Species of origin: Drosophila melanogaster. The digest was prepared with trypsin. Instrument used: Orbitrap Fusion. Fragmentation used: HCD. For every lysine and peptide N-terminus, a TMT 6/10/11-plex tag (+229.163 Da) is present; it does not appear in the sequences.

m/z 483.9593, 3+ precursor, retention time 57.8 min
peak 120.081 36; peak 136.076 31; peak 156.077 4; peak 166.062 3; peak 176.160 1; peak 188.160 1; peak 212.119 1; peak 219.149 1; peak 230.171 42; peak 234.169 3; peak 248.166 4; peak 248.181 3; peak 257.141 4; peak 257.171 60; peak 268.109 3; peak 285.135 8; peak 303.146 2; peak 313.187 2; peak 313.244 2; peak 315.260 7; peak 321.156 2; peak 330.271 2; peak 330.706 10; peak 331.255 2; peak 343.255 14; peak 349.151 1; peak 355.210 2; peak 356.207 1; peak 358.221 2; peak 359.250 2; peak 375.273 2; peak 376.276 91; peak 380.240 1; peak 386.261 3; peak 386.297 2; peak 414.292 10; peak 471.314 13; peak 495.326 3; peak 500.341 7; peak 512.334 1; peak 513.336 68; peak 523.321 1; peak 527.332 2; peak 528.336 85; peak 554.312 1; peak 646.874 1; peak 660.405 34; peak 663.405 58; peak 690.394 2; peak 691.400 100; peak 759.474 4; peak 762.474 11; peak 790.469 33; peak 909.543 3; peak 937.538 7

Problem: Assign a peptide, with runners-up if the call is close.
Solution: LAGGYVFHK
Confidence: very high, 99%

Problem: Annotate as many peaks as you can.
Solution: F immonium 120.081, Y immonium 136.076, tag ion 230.171, int. FH-CO 257.141, y2(2+) 257.171, int. FH 285.135, a1 315.260, y3(2+) 330.706, b1 343.255, int. AGGY 349.151, y1-NH3 359.250, y1 376.276, y4(2+) 380.240, a2 386.297, b2 414.292, b3 471.314, y2-H2O 495.326, a4 500.341, y2 513.336, b4 528.336, y8(2+) 554.312, y3 660.405, a5 663.405, b5 691.400, y4 759.474, a6 762.474, b6 790.469, a7 909.543, b7 937.538

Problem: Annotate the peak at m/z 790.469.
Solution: m/z 790.469 is labelled b6, which refers to the first 6 residues (LAGGYV), charge 1+.

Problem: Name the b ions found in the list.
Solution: b1, b2, b3, b4, b5, b6 and b7.

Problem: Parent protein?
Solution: Muscle LIM protein Mlp84B (Mlp84B, Q24400), residues 26 to 34.

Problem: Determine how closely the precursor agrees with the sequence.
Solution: We calculate m/z 483.9588, so the error is +1.0 ppm.